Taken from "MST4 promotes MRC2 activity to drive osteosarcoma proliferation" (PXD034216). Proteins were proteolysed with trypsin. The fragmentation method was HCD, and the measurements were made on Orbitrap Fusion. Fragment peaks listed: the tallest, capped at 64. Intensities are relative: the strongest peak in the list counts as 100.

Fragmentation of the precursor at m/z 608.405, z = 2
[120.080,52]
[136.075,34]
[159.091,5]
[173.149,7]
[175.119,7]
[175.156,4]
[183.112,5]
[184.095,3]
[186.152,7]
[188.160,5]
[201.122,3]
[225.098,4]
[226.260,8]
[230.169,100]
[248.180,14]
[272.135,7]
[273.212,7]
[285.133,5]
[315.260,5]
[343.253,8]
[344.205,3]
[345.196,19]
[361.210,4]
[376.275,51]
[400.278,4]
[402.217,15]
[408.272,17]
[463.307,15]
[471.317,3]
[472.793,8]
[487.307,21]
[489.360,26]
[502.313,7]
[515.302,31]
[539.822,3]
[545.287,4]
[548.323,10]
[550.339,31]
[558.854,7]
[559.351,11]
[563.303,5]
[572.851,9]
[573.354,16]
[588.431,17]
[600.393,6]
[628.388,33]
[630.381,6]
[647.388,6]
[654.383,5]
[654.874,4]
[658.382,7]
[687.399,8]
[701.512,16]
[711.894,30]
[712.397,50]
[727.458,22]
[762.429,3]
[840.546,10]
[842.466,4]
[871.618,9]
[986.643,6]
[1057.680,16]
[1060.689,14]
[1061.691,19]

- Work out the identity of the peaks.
  m/z 230.169: tag ion
m/z 376.275: y(1)
m/z 628.388: b(4)
m/z 515.302: b(3)
m/z 489.360: y(2)
m/z 727.458: b(5)
m/z 487.307: a(3)
m/z 345.196: b(1)
m/z 588.431: y(3)
m/z 701.512: y(4)
m/z 402.217: b(2)
m/z 840.546: b(6)
m/z 871.618: y(6)
m/z 600.393: a(4)

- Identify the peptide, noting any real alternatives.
  (tmt)-DGIIVLK(tmt)
Estimated probability: 99%

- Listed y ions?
  y1, y2, y3, y4 and y6.

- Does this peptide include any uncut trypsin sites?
  None were missed.

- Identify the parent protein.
  Cation-independent mannose-6-phosphate receptor (IGF2R, P11717), residues 1448 to 1454.

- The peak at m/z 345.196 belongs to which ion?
  The peak at m/z 345.196 belongs to b(1), i.e. the first residue (D), charge 1+.